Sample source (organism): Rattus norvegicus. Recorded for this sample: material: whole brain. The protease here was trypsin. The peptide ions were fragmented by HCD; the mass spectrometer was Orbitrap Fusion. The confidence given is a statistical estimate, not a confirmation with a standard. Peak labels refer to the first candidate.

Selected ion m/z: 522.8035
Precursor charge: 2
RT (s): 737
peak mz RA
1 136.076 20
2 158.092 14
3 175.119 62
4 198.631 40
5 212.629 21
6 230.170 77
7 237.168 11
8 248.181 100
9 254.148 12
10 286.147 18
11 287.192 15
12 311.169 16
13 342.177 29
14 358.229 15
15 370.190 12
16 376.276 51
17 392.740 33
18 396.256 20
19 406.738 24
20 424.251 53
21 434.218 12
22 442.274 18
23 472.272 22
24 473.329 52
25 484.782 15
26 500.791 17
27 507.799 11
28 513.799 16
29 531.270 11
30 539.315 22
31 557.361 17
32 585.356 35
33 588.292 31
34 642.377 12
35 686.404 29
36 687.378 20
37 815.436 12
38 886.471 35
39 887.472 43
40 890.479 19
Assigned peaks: 158.092 -> y1-NH3+, 175.119 -> y1+, 230.170 -> tag ion, 342.177 -> y3-NH3+, 358.229 -> b1+, 472.272 -> b3+, 513.799 -> precursor-H2O++, 557.361 -> a4+, 585.356 -> b4+, 686.404 -> b5+, 687.378 -> y7+
ID: [TMT6plex]-QGGLTPSR [firm, 98%]
PTMs: a TMT 6/10/11-plex tag on the N-terminus; Formula: C41[13C]4H78N13[15N]O14; Calculated mass: 1043.5926 Da; Share of listed intensity explained: 31%; Bonds covered: 5 of 7; Order not fixed by the main ion series: P6-S7